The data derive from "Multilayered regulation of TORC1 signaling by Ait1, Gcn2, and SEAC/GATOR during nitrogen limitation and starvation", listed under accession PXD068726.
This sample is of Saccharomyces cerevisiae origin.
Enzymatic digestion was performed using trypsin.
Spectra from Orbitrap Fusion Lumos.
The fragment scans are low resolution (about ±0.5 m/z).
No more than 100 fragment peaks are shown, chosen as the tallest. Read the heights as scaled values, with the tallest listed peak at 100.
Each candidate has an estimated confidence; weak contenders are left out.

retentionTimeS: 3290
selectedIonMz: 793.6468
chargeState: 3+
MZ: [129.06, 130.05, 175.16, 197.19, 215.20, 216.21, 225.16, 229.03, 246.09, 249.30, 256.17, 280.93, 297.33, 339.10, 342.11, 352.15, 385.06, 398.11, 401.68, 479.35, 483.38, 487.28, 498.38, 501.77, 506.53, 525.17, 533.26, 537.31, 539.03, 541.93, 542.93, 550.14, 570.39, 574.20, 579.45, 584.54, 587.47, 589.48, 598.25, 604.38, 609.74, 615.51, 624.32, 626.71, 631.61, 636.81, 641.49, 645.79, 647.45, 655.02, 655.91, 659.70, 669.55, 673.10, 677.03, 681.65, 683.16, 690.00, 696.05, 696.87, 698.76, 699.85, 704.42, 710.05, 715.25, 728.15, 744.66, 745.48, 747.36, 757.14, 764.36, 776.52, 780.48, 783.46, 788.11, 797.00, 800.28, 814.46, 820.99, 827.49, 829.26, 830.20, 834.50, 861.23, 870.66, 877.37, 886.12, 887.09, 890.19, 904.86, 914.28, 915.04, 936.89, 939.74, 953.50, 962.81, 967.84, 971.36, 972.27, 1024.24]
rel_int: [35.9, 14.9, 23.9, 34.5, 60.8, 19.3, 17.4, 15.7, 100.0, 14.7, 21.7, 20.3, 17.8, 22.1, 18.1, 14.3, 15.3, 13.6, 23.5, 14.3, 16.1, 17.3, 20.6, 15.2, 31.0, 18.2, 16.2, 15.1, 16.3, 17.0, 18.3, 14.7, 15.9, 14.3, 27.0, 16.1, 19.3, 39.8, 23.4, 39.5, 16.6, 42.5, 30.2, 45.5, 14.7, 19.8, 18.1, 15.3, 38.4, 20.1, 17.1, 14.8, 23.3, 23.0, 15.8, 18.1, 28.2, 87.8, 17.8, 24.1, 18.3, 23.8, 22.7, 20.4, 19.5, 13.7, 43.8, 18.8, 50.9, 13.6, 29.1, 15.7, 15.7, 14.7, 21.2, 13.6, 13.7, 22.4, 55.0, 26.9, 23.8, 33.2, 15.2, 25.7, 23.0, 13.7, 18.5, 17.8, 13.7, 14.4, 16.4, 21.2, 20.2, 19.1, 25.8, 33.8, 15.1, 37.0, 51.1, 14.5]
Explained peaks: y1 +R = 175.16 | y2 +A = 246.09 | y4 +HD = 498.38 | y8++ = 506.53 | y10++ +S[Phospho]D = 647.45 | b2-H2O = 225.16 | b14-H3PO4++ = 814.46 | a2 = 215.20
Plausible peptides:
  EINGEFDNS[Phospho]S[Phospho]DNDKRHDAR, 99%
PTMs: phosphorylation on S9 and phosphorylation on S10
Error: +9.4 ppm
Explained intensity: 13%
Source protein: U3 small nucleolar RNA-associated protein 14 (UTP14, Q04500)
Protein positions: 26-44
Species: Saccharomyces cerevisiae
Order taken from the database: E1-S9, S10-D11, N12-R15, H16-D17